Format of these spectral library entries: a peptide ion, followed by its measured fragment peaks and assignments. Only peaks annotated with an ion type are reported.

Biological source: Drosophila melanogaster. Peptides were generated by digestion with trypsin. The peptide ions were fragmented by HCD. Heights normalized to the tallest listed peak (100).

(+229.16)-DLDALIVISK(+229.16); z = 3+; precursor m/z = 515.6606
230.170 [39](intact tag) 345.198 [18](b1+) 376.276 [18](y1+)
463.308 [88](y2+) 573.310 [66](b3+) 576.395 [53](y3+)
616.353 [13](a4+) 644.347 [100](b4+) 675.462 [16](y4+)
729.436 [18](a5+) 757.430 [83](b5+) 870.515 [26](b6+)
Confidence: almost certain, 99%

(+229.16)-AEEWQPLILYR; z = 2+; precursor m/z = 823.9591
101.071 [15](immonium Q) 136.076 [41](immonium Y) 158.092 [26](y1-NH3+)
159.092 [59](immonium W) 175.119 [61](y1+) 183.149 [42](internal PL-CO)
199.181 [11](internal LI-CO) 211.144 [80](internal PL) 226.119 [10](internal QP)
227.176 [10](internal LI) 230.170 [100](intact tag) 259.093 [16](internal EE)
273.213 [22](a1+) 301.207 [25](b1+) 315.145 [21](internal WQ)
321.156 [24](y2-NH3+) 324.228 [38](internal PLI) 338.182 [13](y2+)
339.202 [15](internal QPL) 402.255 [21](a2+) 430.250 [47](b2+)
531.298 [37](a3+) 559.293 [100](b3+) 717.377 [20](a4+)
745.372 [34](b4+) 774.488 [25](y6+) 845.435 [13](a5+)
873.431 [58](b5+) 1088.625 [13](y8+)
Confidence: almost certain, 99%

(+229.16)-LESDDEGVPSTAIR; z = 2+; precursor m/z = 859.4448
158.092 [17](y1-NH3+) 167.082 [14](internal PS-H2O) 175.119 [73](y1+)
185.092 [10](internal PS) 230.170 [100](intact tag) 245.077 [9](internal DE)
268.129 [28](internal EGV-H2O) 271.177 [12](y2-NH3+) 286.140 [12](internal EGV)
302.099 [8](internal DEG) 315.259 [22](a1+) 343.254 [25](b1+)
357.177 [29](internal PSTA) 359.240 [8](y3+) 444.302 [11](a2+)
472.297 [19](b2+) 627.346 [12](y6-NH3+) 644.374 [18](y6+)
674.356 [21](b4+) 789.383 [32](b5+) 800.463 [14](y8+)
890.431 [9](a6+) 918.427 [14](b6+) 929.506 [20](y9+)
975.448 [35](b7+) 1044.534 [13](y10+) 1046.521 [12](a8+)
1074.517 [14](b8+)
Confidence: almost certain, 99%

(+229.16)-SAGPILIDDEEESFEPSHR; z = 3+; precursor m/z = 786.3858
102.055 [14](immonium E) 110.072 [28](immonium H) 120.081 [22](immonium F)
158.093 [20](y1-NH3+) 175.119 [53](y1+) 217.082 [11](internal ES)
230.170 [77](intact tag) 317.202 [17](b1+) 388.239 [21](b2+)
445.261 [100](b3+) 496.262 [40](y4+) 542.313 [15](b4+)
627.403 [54](a5+) 655.398 [52](b5+) 768.483 [29](b6+)
988.447 [13](y8+)
Confidence: almost certain, 99%